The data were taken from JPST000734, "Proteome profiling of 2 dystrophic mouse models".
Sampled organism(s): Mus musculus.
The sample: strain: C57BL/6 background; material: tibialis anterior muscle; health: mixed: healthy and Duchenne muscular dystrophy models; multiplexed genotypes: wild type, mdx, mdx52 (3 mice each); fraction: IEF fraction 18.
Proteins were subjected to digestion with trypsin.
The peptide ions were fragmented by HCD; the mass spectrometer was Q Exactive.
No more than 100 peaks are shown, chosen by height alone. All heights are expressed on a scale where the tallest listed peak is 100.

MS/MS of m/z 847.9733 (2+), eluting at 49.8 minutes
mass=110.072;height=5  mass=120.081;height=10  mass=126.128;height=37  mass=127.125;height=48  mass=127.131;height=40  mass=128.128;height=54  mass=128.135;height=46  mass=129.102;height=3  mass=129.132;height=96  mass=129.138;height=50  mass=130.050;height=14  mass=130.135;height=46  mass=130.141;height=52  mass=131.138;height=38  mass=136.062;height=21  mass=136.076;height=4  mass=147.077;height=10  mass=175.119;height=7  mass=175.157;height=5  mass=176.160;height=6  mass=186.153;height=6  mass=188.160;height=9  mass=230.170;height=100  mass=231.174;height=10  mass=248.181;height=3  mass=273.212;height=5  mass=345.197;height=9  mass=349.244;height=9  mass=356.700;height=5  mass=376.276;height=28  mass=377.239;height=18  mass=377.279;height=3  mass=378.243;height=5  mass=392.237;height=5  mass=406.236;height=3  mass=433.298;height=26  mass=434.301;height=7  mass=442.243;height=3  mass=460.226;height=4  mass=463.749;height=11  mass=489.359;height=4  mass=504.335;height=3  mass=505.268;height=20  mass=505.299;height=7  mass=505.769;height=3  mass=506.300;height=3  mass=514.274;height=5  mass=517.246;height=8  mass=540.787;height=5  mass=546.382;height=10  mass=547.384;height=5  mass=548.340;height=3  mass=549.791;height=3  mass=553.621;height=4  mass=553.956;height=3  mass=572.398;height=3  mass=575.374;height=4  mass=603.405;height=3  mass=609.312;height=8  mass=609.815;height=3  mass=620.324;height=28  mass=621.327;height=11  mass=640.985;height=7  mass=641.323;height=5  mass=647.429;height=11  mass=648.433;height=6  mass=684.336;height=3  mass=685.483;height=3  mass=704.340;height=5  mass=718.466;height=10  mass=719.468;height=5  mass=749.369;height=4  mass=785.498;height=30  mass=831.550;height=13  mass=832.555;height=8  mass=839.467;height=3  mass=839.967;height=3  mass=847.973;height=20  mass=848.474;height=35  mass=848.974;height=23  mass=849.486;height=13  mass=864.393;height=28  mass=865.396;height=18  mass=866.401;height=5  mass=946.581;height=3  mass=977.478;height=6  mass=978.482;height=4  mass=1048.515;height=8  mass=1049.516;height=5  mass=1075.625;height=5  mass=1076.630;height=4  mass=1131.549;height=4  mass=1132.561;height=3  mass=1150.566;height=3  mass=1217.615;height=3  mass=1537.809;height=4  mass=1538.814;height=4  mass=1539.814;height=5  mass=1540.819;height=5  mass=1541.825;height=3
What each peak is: 376.28 (y1), 433.30 (y2), 546.38 (y3), 647.43 (y4), 718.47 (y5), 831.55 (y6), 946.58 (y7), 1075.63 (y8), 377.24 (b1), 505.30 (b2), 620.32 (b3), 749.37 (b4), 864.39 (b5), 977.48 (b6), 1048.52 (b7), 1131.55 (b8-H2O), 349.24 (a1), 839.47 (parent-NH3++), 847.97 (parent++), 120.08 (imm. F), 230.17 (tag ion), 126.13 (reporter ion), 127.13 (reporter ion), 127.13 (reporter ion), 128.13 (reporter ion), 128.14 (reporter ion), 129.13 (reporter ion), 129.14 (reporter ion), 130.14 (reporter ion), 130.14 (reporter ion), 131.14 (reporter ion), 231.17 (tag ion isotope), 377.28 (y1 isotope), 378.24 (b1 isotope), 434.30 (y2 isotope), 506.30 (b2 isotope), 547.38 (y3 isotope), 621.33 (b3 isotope), 648.43 (y4 isotope), 719.47 (y5 isotope), 832.56 (y6 isotope), 839.97 (parent-NH3++ isotope), 848.47 (parent++ isotope), 848.97 (parent++ 2nd isotope), 865.40 (b5 isotope), 866.40 (b5 2nd isotope), 978.48 (b6 isotope), 1049.52 (b7 isotope), 1076.63 (y8 isotope), 1132.56 (b8-H2O isotope)
Suggested sequence: [TMT6plex]-FQDEDLATLGK[TMT6plex] (99%)
Modified residues: a TMT 6/10/11-plex tag on the N-terminus and a TMT 6/10/11-plex tag on K11
Matched intensity: 76%
Backbone bonds with an ion: 10 of 10
Protein match: Polyamine deacetylase HDAC10 (Hdac10, Q6P3E7)
Location: 450-460
Species: Mus musculus
Precursor neutral mass: 1693.932 Da